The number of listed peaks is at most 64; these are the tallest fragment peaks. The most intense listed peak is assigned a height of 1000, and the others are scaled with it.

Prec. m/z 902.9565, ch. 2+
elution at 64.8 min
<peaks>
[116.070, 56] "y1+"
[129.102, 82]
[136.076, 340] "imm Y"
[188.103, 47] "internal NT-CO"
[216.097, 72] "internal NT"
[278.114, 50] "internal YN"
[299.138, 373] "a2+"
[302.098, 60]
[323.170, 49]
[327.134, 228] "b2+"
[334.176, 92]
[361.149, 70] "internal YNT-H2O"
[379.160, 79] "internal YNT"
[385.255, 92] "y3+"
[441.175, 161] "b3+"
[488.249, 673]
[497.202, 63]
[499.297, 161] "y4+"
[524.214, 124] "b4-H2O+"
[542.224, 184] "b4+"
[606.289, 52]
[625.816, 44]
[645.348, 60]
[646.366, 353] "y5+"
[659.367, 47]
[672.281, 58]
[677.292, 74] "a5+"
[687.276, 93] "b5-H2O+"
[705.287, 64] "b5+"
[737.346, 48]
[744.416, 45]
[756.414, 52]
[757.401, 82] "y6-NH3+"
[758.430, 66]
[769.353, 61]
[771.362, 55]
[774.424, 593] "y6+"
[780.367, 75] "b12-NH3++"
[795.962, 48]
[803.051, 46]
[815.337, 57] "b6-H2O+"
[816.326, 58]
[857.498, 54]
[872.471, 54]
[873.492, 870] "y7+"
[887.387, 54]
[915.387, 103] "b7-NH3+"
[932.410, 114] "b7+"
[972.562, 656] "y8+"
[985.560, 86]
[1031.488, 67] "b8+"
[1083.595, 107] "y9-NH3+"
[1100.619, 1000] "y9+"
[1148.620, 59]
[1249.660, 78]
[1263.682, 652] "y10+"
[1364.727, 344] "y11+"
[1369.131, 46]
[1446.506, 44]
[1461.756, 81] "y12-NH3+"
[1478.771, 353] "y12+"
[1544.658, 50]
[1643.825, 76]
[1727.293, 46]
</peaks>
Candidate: YYNTYQVVQFNRLP
Estimated probability: 0.99
Calculated mass: 1803.8944 Da | Error: +2.2 ppm | Backbone bonds with an ion: 11 of 13 | Protein: Ragulator complex protein LAMTOR3 (LAMTOR3, Q9UHA4) | Residues: 74-87 | Protein's organism: Homo sapiens | Precursor neutral mass: 1803.898 Da

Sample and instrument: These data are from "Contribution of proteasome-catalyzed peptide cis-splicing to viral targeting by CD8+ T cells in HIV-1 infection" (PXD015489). Taxonomy: Homo sapiens. Sample conditions: strain: C8166; material: T cell line cells; treatment: uninfected; extract: HLA class I-bound peptides (W6/32 immunoprecipitation). The analysis was done without digesting the sample with a protease. The instrument used was Orbitrap Fusion Lumos.